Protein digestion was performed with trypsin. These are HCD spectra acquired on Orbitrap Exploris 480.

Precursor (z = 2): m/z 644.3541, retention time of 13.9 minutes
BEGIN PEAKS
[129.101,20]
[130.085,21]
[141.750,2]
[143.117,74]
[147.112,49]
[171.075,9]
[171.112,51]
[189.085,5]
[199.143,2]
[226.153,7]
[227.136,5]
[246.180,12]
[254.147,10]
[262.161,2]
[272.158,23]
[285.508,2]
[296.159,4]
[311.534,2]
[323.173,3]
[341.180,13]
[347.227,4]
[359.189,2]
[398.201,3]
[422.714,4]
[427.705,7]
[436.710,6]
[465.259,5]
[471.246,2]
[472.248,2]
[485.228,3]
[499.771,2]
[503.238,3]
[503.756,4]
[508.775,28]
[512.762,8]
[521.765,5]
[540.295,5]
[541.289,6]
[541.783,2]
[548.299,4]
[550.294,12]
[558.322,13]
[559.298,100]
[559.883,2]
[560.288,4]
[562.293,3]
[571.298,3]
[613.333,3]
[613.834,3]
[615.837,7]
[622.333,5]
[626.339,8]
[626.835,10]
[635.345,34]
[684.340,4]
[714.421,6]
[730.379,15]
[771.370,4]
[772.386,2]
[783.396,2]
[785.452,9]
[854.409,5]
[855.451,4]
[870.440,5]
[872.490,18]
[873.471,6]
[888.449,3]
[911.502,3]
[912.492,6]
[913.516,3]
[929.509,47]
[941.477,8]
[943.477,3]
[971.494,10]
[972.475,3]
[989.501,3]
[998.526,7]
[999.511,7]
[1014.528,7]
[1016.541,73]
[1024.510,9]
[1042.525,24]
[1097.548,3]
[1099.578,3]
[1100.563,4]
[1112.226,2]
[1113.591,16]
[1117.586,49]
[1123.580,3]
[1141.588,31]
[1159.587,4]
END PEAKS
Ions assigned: y1 at 147.11, y2 at 246.18, y3 at 347.23, y5 at 558.32, y6 at 714.42, y7 at 785.45, y8 at 872.49, y9 at 929.51, y9²⁺ at 465.26, y10 at 1016.54, y10²⁺ at 508.78, y11 at 1117.59, y11²⁺ at 559.30, y12²⁺ at 615.84, b2 at 171.11, b3 at 272.16, b4 at 359.19, b6 at 503.24, b8 at 730.38, b10 at 941.48, b11 at 1042.53, b11²⁺ at 521.77, b12 at 1141.59, b12²⁺ at 571.30, y1-H2O at 129.10, y1-NH3 at 130.09, y5-NH3 at 541.29, y9-H2O at 911.50, y9-NH3 at 912.49, y10-H2O at 998.53, y10-NH3 at 999.51, y10-H2O²⁺ at 499.77, y11-H2O at 1099.58, y11-NH3 at 1100.56, y11-H2O²⁺ at 550.29, b3-H2O at 254.15, b4-H2O at 341.18, b5-H2O at 398.20, b6-H2O at 485.23, b11-H2O at 1024.51, b11-H2O²⁺ at 512.76, b12-H2O at 1123.58, b12-H2O²⁺ at 562.29, a2 at 143.12, a11 at 1014.53, a12 at 1113.59, p-H2O²⁺ at 635.35, internal TS-H2O at 171.08, internal TS at 189.09
Proposed sequence: GLTSGSARPNTVK, 99%
Chemical formula: C53H94N18O19
Calculated mass: 1286.6943 Da
Precursor error: -0.5 ppm
Explained intensity: 84%
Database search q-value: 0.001
Measured neutral mass: 1286.694 Da
Cleavage: one end was not made by the enzyme